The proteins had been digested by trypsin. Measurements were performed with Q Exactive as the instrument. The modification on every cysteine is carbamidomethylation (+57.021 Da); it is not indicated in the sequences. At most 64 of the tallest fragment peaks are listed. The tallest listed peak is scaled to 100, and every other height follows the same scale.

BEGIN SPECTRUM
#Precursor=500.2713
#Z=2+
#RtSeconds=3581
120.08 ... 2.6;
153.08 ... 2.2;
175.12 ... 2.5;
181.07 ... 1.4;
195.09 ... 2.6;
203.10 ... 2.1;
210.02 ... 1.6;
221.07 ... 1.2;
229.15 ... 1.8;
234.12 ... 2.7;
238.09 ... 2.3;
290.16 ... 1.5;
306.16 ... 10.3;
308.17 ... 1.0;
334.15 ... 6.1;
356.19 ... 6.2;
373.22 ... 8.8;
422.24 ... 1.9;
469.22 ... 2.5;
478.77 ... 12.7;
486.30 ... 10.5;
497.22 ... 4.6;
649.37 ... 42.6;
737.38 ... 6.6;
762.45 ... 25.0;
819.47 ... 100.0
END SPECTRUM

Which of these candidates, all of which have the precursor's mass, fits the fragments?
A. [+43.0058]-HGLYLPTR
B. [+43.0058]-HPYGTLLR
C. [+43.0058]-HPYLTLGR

[+43.0058]-HGLYLPTR, labeled A.

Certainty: 90%
Peak annotations:
153.08  a1
175.12  y1
181.07  b1
238.09  b2
356.19  y3-NH3
373.22  y3
486.30  y4
649.37  y5
762.45  y6
819.47  y7